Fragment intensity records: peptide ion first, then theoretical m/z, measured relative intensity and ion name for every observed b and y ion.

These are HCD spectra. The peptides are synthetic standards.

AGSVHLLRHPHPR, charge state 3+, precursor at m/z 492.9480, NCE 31
m/z 129.066 (75) = b2
m/z 175.119 (184) = y1
m/z 216.098 (130) = b3
m/z 253.645 (184) = y4^2
m/z 272.172 (94) = y2
m/z 315.166 (25) = b4
m/z 322.175 (43) = y5^2
m/z 400.225 (63) = y6^2
m/z 409.231 (45) = y3
m/z 417.751 (55) = b8^2
m/z 452.225 (105) = b5
m/z 456.767 (233) = y7^2
m/z 486.280 (40) = b9^2
m/z 506.283 (203) = y4
m/z 513.309 (464) = y8^2
m/z 565.309 (54) = b6
m/z 581.839 (999) = y9^2
m/z 603.336 (42) = b11^2
m/z 631.373 (156) = y10^2
m/z 643.342 (72) = y5
m/z 674.889 (276) = y11^2
m/z 703.400 (389) = y12^2
m/z 834.494 (43) = b8
m/z 971.553 (63) = b9

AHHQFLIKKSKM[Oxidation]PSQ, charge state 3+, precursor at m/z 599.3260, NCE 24
m/z 147.076 (95) = y1
m/z 209.103 (489) = b2
m/z 331.161 (75) = y3
m/z 346.162 (61) = b3
m/z 347.165 (19) = y6^2
m/z 367.690 (41) = b6^2
m/z 411.213 (48) = y7^2
m/z 424.232 (23) = b7^2
m/z 475.260 (37) = y8^2
m/z 478.197 (23) = y4
m/z 488.280 (31) = b8^2
m/z 552.327 (114) = b9^2
m/z 659.891 (42) = b11^2
m/z 693.324 (85) = y6
m/z 725.908 (117) = y12^2
m/z 733.408 (68) = b12^2
m/z 734.373 (61) = b6
m/z 794.437 (999) = y13^2
m/z 821.419 (55) = y7
m/z 825.451 (49) = b14^2
m/z 847.457 (86) = b7

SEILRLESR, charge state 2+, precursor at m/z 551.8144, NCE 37
m/z 175.119 (294) = y1
m/z 217.082 (587) = b2
m/z 262.151 (999) = y2
m/z 330.166 (230) = b3
m/z 330.693 (19) = y5^2
m/z 387.235 (35) = y6^2
m/z 391.194 (82) = y3
m/z 443.250 (26) = b4
m/z 443.777 (422) = y7^2
m/z 504.278 (263) = y4
m/z 508.298 (21) = y8^2
m/z 599.351 (170) = b5
m/z 660.379 (14) = y5
m/z 712.435 (77) = b6
m/z 773.463 (15) = y6
m/z 841.478 (485) = b7
m/z 886.547 (7) = y7
m/z 928.510 (86) = b8

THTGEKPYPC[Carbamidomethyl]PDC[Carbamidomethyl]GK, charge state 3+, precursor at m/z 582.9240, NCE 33
m/z 147.113 (52) = y1
m/z 204.134 (78) = y2
m/z 239.114 (999) = b2
m/z 288.626 (12) = y5^2
m/z 340.162 (141) = b3
m/z 364.165 (347) = y3
m/z 376.190 (46) = b7^2
m/z 397.183 (20) = b4
m/z 417.168 (327) = y7^2
m/z 457.722 (79) = b8^2
m/z 479.192 (51) = y4
m/z 498.699 (20) = y8^2
m/z 506.248 (18) = b9^2
m/z 526.226 (89) = b5
m/z 576.245 (729) = y5
m/z 586.264 (29) = b10^2
m/z 611.273 (88) = y10^2
m/z 654.321 (67) = b6
m/z 692.304 (23) = b12^2
m/z 704.305 (101) = y12^2
m/z 736.275 (167) = y6
m/z 754.829 (402) = y13^2
m/z 833.328 (871) = y7
m/z 914.437 (61) = b8
m/z 996.391 (92) = y8
m/z 1093.444 (366) = y9
m/z 1221.539 (13) = y10

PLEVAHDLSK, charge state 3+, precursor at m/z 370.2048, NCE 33
m/z 147.113 (999) = y1
m/z 211.144 (525) = b2
m/z 234.145 (663) = y2
m/z 300.161 (539) = y5^2
m/z 324.179 (296) = b6^2
m/z 335.680 (248) = y6^2
m/z 340.187 (605) = b3
m/z 347.229 (590) = y3
m/z 381.693 (741) = b7^2
m/z 385.214 (458) = y7^2
m/z 439.255 (163) = b4
m/z 449.735 (147) = y8^2
m/z 462.256 (602) = y4
m/z 506.277 (164) = y9^2
m/z 510.292 (234) = b5
m/z 599.315 (497) = y5
m/z 670.352 (851) = y6
m/z 769.420 (507) = y7
m/z 898.463 (213) = y8

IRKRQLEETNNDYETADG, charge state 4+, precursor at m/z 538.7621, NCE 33
m/z 191.066 (321) = y2
m/z 461.588 (41) = b11^3
m/z 462.791 (64) = b7^2
m/z 499.930 (96) = b12^3
m/z 527.312 (139) = b8^2
m/z 577.836 (75) = b9^2
m/z 634.857 (320) = b10^2
m/z 691.879 (173) = b11^2
m/z 749.392 (999) = b12^2
m/z 830.924 (196) = b13^2
m/z 895.445 (200) = b14^2

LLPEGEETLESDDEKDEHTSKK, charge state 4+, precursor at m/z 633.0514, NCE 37
m/z 147.113 (527) = y1
m/z 227.175 (663) = b2
m/z 275.208 (254) = y2
m/z 282.143 (41) = y7^3
m/z 300.677 (46) = y5^2
m/z 362.240 (330) = y3
m/z 365.198 (126) = y6^2
m/z 444.541 (39) = y11^3
m/z 463.287 (481) = y4
m/z 486.759 (153) = y8^2
m/z 551.280 (376) = y9^2
m/z 600.346 (300) = y5
m/z 608.794 (471) = y10^2
m/z 666.307 (314) = y11^2
m/z 709.823 (999) = y12^2
m/z 729.389 (352) = y6
m/z 768.343 (255) = y20^3
m/z 774.345 (685) = y13^2
m/z 830.887 (295) = y14^2
m/z 844.416 (572) = y7
m/z 869.425 (45) = b8
m/z 881.411 (202) = y15^2
m/z 945.932 (97) = y16^2
m/z 972.511 (245) = y8
m/z 1038.964 (299) = y18^2
m/z 1101.553 (180) = y9
m/z 1103.485 (137) = y19^2
m/z 1198.584 (58) = b11
m/z 1216.580 (120) = y10
m/z 1331.607 (111) = y11
m/z 1418.639 (216) = y12
m/z 1547.682 (144) = y13

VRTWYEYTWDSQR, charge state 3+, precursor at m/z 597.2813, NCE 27
m/z 175.119 (84) = y1
m/z 256.177 (22) = b2
m/z 272.156 (12) = b4^2
m/z 303.178 (29) = y2
m/z 346.162 (124) = y5^2
m/z 353.687 (37) = b5^2
m/z 357.224 (18) = b3
m/z 390.210 (386) = y3
m/z 396.685 (117) = y6^2
m/z 418.208 (121) = b6^2
m/z 499.740 (49) = b7^2
m/z 505.237 (884) = y4
m/z 543.304 (159) = b4
m/z 550.264 (168) = b8^2
m/z 691.316 (999) = y5
m/z 706.367 (326) = b5
m/z 792.363 (566) = y6
m/z 835.410 (906) = b6
m/z 955.427 (234) = y7
m/z 998.473 (372) = b7
m/z 1084.469 (41) = y8
m/z 1099.521 (208) = b8

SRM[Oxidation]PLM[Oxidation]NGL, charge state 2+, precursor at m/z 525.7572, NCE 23
m/z 132.102 (68) = y1
m/z 189.123 (223) = y2
m/z 301.160 (33) = b5^2
m/z 303.166 (307) = y3
m/z 374.678 (235) = b6^2
m/z 391.176 (402) = b3
m/z 431.699 (197) = b7^2
m/z 450.202 (211) = y4
m/z 460.210 (999) = b8^2
m/z 488.229 (30) = b4
m/z 601.313 (607) = b5
m/z 660.339 (230) = y6
m/z 748.348 (765) = b6
m/z 807.374 (95) = y7
m/z 862.391 (241) = b7
m/z 919.412 (167) = b8

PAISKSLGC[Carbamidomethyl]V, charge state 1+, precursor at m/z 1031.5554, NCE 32
m/z 169.097 (999) = b2
m/z 278.117 (82) = y2
m/z 282.181 (839) = b3
m/z 335.138 (86) = y3
m/z 369.213 (782) = b4
m/z 448.222 (64) = y4
m/z 497.308 (972) = b5
m/z 535.254 (115) = y5
m/z 584.340 (852) = b6
m/z 663.349 (568) = y6
m/z 697.424 (726) = b7
m/z 750.381 (758) = y7
m/z 754.446 (502) = b8
m/z 863.466 (277) = y8
m/z 914.476 (524) = b9
m/z 934.503 (66) = y9

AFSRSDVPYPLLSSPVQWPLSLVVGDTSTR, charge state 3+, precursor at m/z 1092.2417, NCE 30
m/z 175.119 (31) = y1
m/z 276.167 (14) = y2
m/z 363.199 (28) = y3
m/z 430.717 (30) = b8^2
m/z 464.246 (201) = y4
m/z 512.248 (51) = b9^2
m/z 560.775 (175) = b10^2
m/z 579.273 (38) = y5
m/z 617.317 (130) = b11^2
m/z 622.846 (121) = y12^2
m/z 636.295 (301) = y6
m/z 664.305 (154) = b6
m/z 673.859 (63) = b12^2
m/z 715.886 (113) = y13^2
m/z 717.375 (39) = b13^2
m/z 735.363 (300) = y7
m/z 760.891 (15) = b14^2
m/z 763.373 (416) = b7
m/z 779.915 (17) = y14^2
m/z 809.417 (14) = b15^2
m/z 834.432 (218) = y8
m/z 858.951 (24) = b16^2
m/z 860.426 (34) = b8
m/z 877.975 (99) = y16^2
m/z 921.491 (35) = y17^2
m/z 922.981 (37) = b17^2
m/z 947.516 (114) = y9
m/z 1016.020 (98) = b18^2
m/z 1023.489 (459) = b9
m/z 1034.548 (174) = y10
m/z 1064.547 (29) = b19^2
m/z 1126.618 (27) = y21^2
m/z 1147.632 (84) = y11
m/z 1233.626 (144) = b11
m/z 1244.684 (999) = y12
m/z 1346.710 (119) = b12
m/z 1348.726 (49) = b25^2
m/z 1430.764 (215) = y13
m/z 1433.742 (95) = b13
m/z 1520.774 (172) = b14
m/z 1558.822 (53) = y14
m/z 1657.891 (17) = y15
m/z 1716.896 (41) = b16
m/z 1754.944 (93) = y16
m/z 1844.954 (44) = b17
m/z 1929.008 (30) = y18

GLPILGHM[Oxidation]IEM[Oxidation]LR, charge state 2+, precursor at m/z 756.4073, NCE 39
m/z 171.113 (142) = b2
m/z 175.119 (332) = y1
m/z 268.166 (999) = b3
m/z 288.203 (115) = y2
m/z 381.250 (412) = b4
m/z 435.238 (109) = y3
m/z 481.233 (199) = y7^2
m/z 494.334 (40) = b5
m/z 509.744 (129) = y8^2
m/z 551.355 (22) = b6
m/z 564.281 (125) = y4
m/z 566.286 (166) = y9^2
m/z 622.828 (49) = y10^2
m/z 671.354 (158) = y11^2
m/z 677.365 (215) = y5
m/z 688.414 (41) = b7
m/z 824.400 (108) = y6
m/z 835.449 (16) = b8
m/z 961.459 (47) = y7
m/z 1018.481 (146) = y8
m/z 1077.576 (9) = b10
m/z 1131.565 (86) = y9
m/z 1244.649 (14) = y10
m/z 1341.702 (13) = y11

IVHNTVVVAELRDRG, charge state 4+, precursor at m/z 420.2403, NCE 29
m/z 213.160 (37) = b2
m/z 232.140 (65) = y2
m/z 283.158 (45) = b5^2
m/z 308.680 (130) = y5^2
m/z 350.219 (37) = b3
m/z 373.201 (20) = y6^2
m/z 408.720 (249) = y7^2
m/z 458.254 (609) = y8^2
m/z 464.262 (45) = b4
m/z 489.267 (60) = y13^3
m/z 507.788 (999) = y9^2
m/z 522.290 (77) = y14^3
m/z 557.322 (57) = y10^2
m/z 565.309 (175) = b5
m/z 664.378 (89) = b6
m/z 664.868 (93) = y12^2
m/z 666.393 (37) = b12^2
m/z 763.446 (20) = b7

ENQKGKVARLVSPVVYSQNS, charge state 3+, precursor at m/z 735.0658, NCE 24
m/z 106.050 (16) = y1
m/z 220.093 (176) = y2
m/z 348.151 (68) = y3
m/z 435.183 (80) = y4
m/z 598.247 (188) = y5
m/z 612.365 (62) = b11^2
m/z 655.881 (72) = b12^2
m/z 697.315 (37) = y6
m/z 753.941 (433) = b14^2
m/z 803.475 (999) = b15^2
m/z 885.007 (424) = b16^2
m/z 928.523 (255) = b17^2
m/z 992.552 (449) = b18^2